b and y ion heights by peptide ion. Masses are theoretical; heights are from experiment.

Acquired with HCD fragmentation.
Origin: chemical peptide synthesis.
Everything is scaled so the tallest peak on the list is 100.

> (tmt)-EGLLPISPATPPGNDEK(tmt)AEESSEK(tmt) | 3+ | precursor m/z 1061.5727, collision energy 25
(359.213 : 6) = b1
(376.276 : 9) = y1
(529.318 : 15) = b3
(642.402 : 85) = b4
(679.382 : 6) = y4
(683.385 : 9) = y8^2+
(747.906 : 24) = y9^2+
(808.425 : 6) = y5
(852.539 : 15) = b6
(939.571 : 21) = b7
(988.005 : 73) = y14^2+
(1008.505 : 9) = y7
(1038.528 : 15) = y15^2+
(1088.107 : 6) = b17^2+
(1107.661 : 3) = b9
(1122.573 : 36) = y17^2+
(1166.089 : 24) = y18^2+
(1188.147 : 6) = b19^2+
(1208.709 : 27) = b10
(1252.668 : 6) = b20^2+
(1271.158 : 100) = y20^2+
(1327.700 : 15) = y21^2+
(1404.221 : 6) = b23^2+
(1412.753 : 6) = y23^2+
(1688.906 : 6) = b15
(1975.002 : 3) = y14

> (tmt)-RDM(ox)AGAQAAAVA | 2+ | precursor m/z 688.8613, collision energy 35
(189.123 : 13) = y2
(260.160 : 1) = y3
(386.271 : 2) = b1
(424.218 : 2) = b6^2+
(488.248 : 31) = b7^2+
(501.298 : 5) = b2
(523.766 : 59) = b8^2+
(559.285 : 100) = b9^2+
(594.803 : 79) = b10^2+
(644.337 : 10) = b11^2+
(847.429 : 2) = b6
(975.488 : 3) = b7
(1046.525 : 2) = b8
(1117.562 : 3) = b9
(1188.599 : 8) = b10

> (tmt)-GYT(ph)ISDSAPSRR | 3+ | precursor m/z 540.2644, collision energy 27
(175.119 : 7) = y1
(258.156 : 13) = y4^2+
(293.675 : 5) = y5^2+
(337.191 : 100) = y6^2+
(394.704 : 5) = y7^2+
(438.220 : 14) = y8^2+
(450.255 : 1) = b2
(494.762 : 44) = y9^2+
(515.305 : 12) = y4
(631.269 : 2) = b3
(673.374 : 1) = y6
(722.837 : 3) = b11^2+
(744.353 : 1) = b4
(946.412 : 7) = b6

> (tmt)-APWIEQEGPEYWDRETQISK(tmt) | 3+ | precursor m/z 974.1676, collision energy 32
(301.207 : 100) = b1
(376.276 : 15) = y1
(398.260 : 4) = b2
(463.308 : 20) = y2
(545.825 : 55) = y7^2+
(576.392 : 9) = y3
(584.339 : 13) = b3
(603.338 : 3) = y8^2+
(696.378 : 4) = y9^2+
(697.423 : 16) = b4
(704.450 : 5) = y4
(777.909 : 21) = y10^2+
(805.498 : 9) = y5
(826.466 : 15) = b5
(890.957 : 9) = y12^2+
(919.468 : 56) = y13^2+
(934.541 : 6) = y6
(954.525 : 8) = b6
(983.989 : 11) = y14^2+
(993.981 : 3) = b14^2+
(1048.018 : 20) = y15^2+
(1058.502 : 3) = b15^2+
(1083.567 : 20) = b7
(1090.642 : 8) = y7
(1112.540 : 23) = y16^2+
(1140.589 : 7) = b8
(1169.082 : 19) = y17^2+
(1173.055 : 3) = b17^2+
(1205.669 : 1) = y8
(1229.597 : 4) = b18^2+
(1262.121 : 5) = y18^2+
(1273.114 : 2) = b19^2+
(1310.648 : 78) = y19^2+
(1366.684 : 6) = b10
(1391.748 : 1) = y9
(1529.747 : 2) = b11
(1554.811 : 1) = y10
(1830.854 : 4) = b13
(1837.928 : 1) = y13

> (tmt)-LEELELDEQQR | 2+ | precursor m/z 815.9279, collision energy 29
(175.119 : 20) = y1
(303.178 : 4) = y2
(343.254 : 28) = b1
(431.236 : 22) = y3
(472.297 : 27) = b2
(560.279 : 100) = y4
(601.339 : 29) = b3
(675.306 : 10) = y5
(714.424 : 18) = b4
(788.390 : 24) = y6
(843.466 : 40) = b5
(917.432 : 13) = y7
(956.550 : 16) = b6
(1030.516 : 16) = y8
(1071.577 : 69) = b7
(1159.559 : 15) = y9
(1200.620 : 16) = b8
(1288.602 : 19) = y10
(1328.678 : 9) = b9
(1456.737 : 9) = b10

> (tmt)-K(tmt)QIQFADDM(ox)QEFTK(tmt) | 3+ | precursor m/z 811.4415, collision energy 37
(294.218 : 10) = b1^2+
(358.247 : 40) = b2^2+
(376.276 : 52) = y1
(414.789 : 37) = b3^2+
(477.323 : 54) = y2
(478.818 : 100) = b4^2+
(552.352 : 46) = b5^2+
(587.428 : 17) = b1
(587.871 : 27) = b6^2+
(624.392 : 63) = y3
(645.385 : 55) = b7^2+
(702.898 : 89) = b8^2+
(715.487 : 17) = b2
(753.434 : 44) = y4
(776.416 : 4) = b9^2+
(828.571 : 18) = b3
(881.493 : 20) = y5
(956.629 : 16) = b4
(1028.528 : 4) = y6
(1103.698 : 7) = b5
(1174.735 : 4) = b6
(1289.762 : 6) = b7
(1404.789 : 10) = b8

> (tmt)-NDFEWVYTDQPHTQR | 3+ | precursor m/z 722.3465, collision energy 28
(175.119 : 10) = y1
(303.178 : 10) = y2
(319.672 : 40) = y5^2+
(404.225 : 10) = y3
(491.739 : 20) = y8^2+
(541.284 : 10) = y4
(573.270 : 40) = y9^2+
(638.337 : 90) = y5
(735.351 : 100) = b4
(766.395 : 30) = y6
(881.422 : 40) = y7
(921.430 : 100) = b5
(982.470 : 60) = y8
(1020.499 : 90) = b6
(1145.533 : 70) = y9
(1244.602 : 10) = y10

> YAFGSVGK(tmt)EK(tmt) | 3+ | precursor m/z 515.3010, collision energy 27
(235.108 : 33) = b2
(376.276 : 6) = y1
(382.176 : 4) = b3
(431.792 : 6) = y3^2+
(439.198 : 2) = b4
(460.302 : 62) = y4^2+
(505.318 : 7) = y2
(509.837 : 30) = y5^2+
(520.292 : 1) = b8^2+
(526.230 : 1) = b5
(553.353 : 32) = y6^2+
(581.863 : 92) = y7^2+
(625.298 : 1) = b6
(655.398 : 100) = y8^2+
(690.916 : 19) = y9^2+